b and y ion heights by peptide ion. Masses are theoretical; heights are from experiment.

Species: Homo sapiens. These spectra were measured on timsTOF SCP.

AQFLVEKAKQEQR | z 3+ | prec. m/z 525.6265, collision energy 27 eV
1115.617 26 (y9)
1016.548 11 (y8)
887.506 22 (y7)
887.499 23 (b8)
759.411 69 (y6)
752.418 24 (y12(2+))
688.388 100 (y11(2+))
688.374 50 (y5)
688.366 15 (b6)
614.854 30 (y10(2+))
560.279 24 (y4)
559.324 36 (b5)
558.312 31 (y9(2+))
508.778 41 (y8(2+))
460.255 26 (b4)
444.257 52 (y7(2+))
444.253 39 (b8(2+))
432.220 41 (y3)
347.171 26 (b3)
303.178 34 (y2)
200.103 37 (b2)

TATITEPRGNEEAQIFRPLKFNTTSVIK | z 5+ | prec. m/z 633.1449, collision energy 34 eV
927.489 6 (b9)
909.504 16 (y8)
896.528 31 (y15(2+))
870.468 34 (b8)
775.956 33 (y13(2+))
762.436 38 (y7)
648.393 41 (y6)
547.345 36 (y5)
521.270 44 (b10(2+))
488.271 48 (b5)
446.297 61 (y4)
274.140 100 (b3)
260.197 38 (y2)

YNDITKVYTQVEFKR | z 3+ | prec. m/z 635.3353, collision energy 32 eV
1169.631 36 (y9)
1070.563 7 (y8)
907.500 25 (y7)
870.968 49 (y14(2+))
834.436 16 (b7)
813.946 39 (y13(2+))
806.452 35 (y6)
756.433 24 (y12(2+))
735.367 36 (b6)
699.891 62 (y11(2+))
678.393 68 (y5)
663.340 39 (b11(2+))
649.367 58 (y10(2+))
607.272 43 (b5)
585.319 60 (y9(2+))
579.325 79 (y4)
535.785 73 (y8(2+))
506.225 14 (b4)
499.253 25 (b8(2+))
454.253 7 (y7(2+))
450.282 58 (y3)
393.140 100 (b3)
339.700 37 (y5(2+))
303.214 52 (y2)
278.114 28 (b2)

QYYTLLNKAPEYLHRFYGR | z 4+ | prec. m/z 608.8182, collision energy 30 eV
1111.580 6 (y8)
1095.583 3 (b9)
948.516 9 (y7)
882.471 18 (y14(2+))
835.432 2 (y6)
825.929 19 (y13(2+))
782.408 15 (b6)
768.907 17 (y12(2+))
704.860 26 (y11(2+))
669.341 100 (y10(2+))
669.324 21 (b5)
661.343 18 (b11(2+))
620.815 14 (y9(2+))
556.293 20 (y8(2+))
556.240 6 (b4)
542.272 19 (y4)
455.193 18 (b3)
418.220 19 (y6(2+))
395.204 20 (y3)
292.129 16 (b2)